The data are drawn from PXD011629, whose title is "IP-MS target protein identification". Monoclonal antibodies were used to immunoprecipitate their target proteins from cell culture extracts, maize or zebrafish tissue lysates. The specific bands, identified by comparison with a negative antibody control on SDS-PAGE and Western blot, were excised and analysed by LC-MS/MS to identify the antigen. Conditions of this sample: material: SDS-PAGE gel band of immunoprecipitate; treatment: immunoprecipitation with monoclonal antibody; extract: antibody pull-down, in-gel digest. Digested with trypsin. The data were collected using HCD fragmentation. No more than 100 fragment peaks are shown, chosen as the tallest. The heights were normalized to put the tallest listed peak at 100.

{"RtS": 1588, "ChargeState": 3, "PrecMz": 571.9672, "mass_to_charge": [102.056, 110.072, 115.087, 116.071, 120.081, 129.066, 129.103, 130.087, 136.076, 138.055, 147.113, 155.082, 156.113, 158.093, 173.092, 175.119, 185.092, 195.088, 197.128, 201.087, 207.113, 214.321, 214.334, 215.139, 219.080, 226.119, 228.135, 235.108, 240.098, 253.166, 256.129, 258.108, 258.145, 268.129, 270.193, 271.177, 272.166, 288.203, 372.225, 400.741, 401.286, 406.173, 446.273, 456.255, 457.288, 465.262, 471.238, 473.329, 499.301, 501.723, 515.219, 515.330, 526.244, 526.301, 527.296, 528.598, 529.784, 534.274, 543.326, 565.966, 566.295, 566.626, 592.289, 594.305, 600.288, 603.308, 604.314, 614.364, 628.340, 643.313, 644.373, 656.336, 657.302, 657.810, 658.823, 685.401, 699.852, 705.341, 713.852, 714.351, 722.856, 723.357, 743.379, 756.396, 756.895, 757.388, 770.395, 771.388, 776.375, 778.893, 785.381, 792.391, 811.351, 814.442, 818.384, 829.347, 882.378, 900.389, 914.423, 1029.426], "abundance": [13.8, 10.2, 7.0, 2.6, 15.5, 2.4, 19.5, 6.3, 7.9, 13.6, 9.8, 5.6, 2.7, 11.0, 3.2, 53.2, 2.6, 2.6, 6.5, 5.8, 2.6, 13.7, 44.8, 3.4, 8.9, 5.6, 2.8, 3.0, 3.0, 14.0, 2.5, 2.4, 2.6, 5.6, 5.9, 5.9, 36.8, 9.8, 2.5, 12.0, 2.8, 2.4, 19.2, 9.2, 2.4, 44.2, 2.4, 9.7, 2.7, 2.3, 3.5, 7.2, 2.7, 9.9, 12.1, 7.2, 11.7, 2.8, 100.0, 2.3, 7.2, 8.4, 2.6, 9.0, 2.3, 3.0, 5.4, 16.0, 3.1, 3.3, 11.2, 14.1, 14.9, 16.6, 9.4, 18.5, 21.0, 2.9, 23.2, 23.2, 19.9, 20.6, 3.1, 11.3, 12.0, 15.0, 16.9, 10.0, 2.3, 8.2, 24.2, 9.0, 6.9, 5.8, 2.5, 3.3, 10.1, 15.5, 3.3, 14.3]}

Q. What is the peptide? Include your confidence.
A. LRQEEEERENLLR, 99%

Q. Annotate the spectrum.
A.
175.119,y1
288.203,y2
401.286,y3
515.330,y4
644.373,y5
400.741,y6++
465.262,y7++
529.784,y8++
594.305,y9++
658.823,y10++
722.856,y11++
534.274,y12+++
270.193,b2
527.296,b4
656.336,b5
785.381,b6
914.423,b7
600.288,b9++
657.302,b10++
713.852,b11++
770.395,b12++
158.093,y1-NH3
271.177,y2-NH3
456.255,y7-H2O++
792.391,y12-NH3++
253.166,b2-NH3
705.341,b11-NH3++
499.301,a4
628.340,a5
757.388,a6
565.966,prec-H2O+++
566.295,prec-NH3+++
102.056,immonium E
566.626,prec-NH3+++ 13C
657.810,b10++ 13C
714.351,b11++ 13C
723.357,y11++ 13C
Probably co-isolated: AM[Oxidation]IGHTDSAEAAPGTIR (3+), giving b2 219.080, y4 446.273, b5 526.244, y5 543.326, y6 614.364, y7 685.401, y8 814.442, b8 829.347, b9 900.389, b10 1029.426